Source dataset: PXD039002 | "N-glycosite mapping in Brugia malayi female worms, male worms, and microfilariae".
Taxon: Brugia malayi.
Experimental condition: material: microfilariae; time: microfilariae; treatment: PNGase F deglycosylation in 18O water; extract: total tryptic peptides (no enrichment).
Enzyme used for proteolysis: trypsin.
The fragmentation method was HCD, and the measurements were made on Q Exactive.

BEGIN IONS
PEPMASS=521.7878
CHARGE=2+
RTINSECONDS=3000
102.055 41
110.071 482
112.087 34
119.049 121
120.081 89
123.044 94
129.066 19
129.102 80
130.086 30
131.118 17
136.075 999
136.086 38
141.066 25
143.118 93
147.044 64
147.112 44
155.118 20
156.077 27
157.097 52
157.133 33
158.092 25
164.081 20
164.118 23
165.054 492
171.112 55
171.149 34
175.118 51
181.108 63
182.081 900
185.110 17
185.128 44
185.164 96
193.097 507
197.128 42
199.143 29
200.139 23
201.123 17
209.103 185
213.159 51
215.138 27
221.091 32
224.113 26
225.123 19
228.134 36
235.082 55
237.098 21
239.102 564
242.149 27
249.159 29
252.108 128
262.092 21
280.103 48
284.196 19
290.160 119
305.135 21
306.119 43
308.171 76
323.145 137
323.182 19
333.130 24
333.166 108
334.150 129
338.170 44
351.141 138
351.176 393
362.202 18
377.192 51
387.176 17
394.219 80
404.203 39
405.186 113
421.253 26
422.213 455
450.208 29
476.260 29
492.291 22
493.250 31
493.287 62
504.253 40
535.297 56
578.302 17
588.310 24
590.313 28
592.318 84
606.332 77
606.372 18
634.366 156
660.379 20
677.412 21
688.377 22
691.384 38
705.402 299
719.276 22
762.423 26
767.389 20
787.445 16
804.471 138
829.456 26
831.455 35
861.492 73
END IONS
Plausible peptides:
  VNHAVIAVGY, probability 0.50
  VNHAVLAVGY, probability 0.50
The I/L forms fit the peaks equally well.
Measured neutral mass: 1041.561 Da
Fragment ions, taking the likeliest candidate:
110.071 → Imm-H
129.102 → VG-CO internal
136.075 → Imm-Y
143.118 → AV-CO internal
157.097 → VG internal
157.133 → IA-CO internal
171.112 → AV internal
181.108 → HA-CO internal
182.081 → y1
185.128 → IA internal
185.164 → VI-CO internal
209.103 → HA internal
213.159 → VI internal
221.091 → y2-H2O
224.113 → NH-CO internal
228.134 → AVG internal
239.102 → y2
252.108 → NH internal
284.196 → AVI internal
308.171 → HAV internal
323.145 → NHA internal
323.182 → a3
333.166 → b3-H2O
334.150 → b3-NH3
338.170 → y3
351.176 → b3
394.219 → a4
404.203 → b4-H2O
405.186 → b4-NH3
421.253 → HAVI internal
422.213 → b4
504.253 → b5-NH3
606.372 → a6
634.366 → b6
677.412 → a7
688.377 → b7-NH3
705.402 → b7
787.445 → b8-NH3
804.471 → b8
829.456 → y8
861.492 → b9